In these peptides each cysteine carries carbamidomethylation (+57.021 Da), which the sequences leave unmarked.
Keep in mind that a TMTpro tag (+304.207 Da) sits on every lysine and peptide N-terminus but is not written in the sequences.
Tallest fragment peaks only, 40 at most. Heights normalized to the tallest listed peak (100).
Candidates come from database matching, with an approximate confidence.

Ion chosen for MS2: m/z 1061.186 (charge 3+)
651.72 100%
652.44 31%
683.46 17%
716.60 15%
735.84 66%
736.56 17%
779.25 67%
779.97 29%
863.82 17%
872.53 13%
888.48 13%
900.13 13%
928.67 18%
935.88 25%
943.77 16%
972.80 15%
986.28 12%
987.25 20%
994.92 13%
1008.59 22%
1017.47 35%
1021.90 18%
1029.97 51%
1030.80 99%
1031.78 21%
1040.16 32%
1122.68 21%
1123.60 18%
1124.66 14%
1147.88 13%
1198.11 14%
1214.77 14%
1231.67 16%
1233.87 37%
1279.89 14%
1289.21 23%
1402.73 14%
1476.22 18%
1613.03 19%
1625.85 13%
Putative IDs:
#1 RLLSPAGSSGAPASPACSSPPSSEFMDVN isolated at M+1	0.30
#2 R[+0.9840]LLSPAGSSGAPASPACSSPPSSEFMDVN	0.05
#3 another sequence or form	0.65
The extra dalton could be deamidation or an isotope peak.
Observed mass: 3180.536 Da (M+1 peak)
Explained peaks, assuming the first: {"b(11)++": 651.72, "b(14)++": 779.25, "b(13)++": 735.84, "b(19)++": 1029.97, "y(10)": 1122.68, "y(10) isotope": 1123.60}

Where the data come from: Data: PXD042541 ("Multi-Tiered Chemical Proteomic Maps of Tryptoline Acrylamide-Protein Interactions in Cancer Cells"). The sample was sourced from Homo sapiens. Peptides were produced with trypsin as the protease. Peptide fragmentation: CID. Low-resolution MS/MS; allow 0.5 m/z on fragment masses.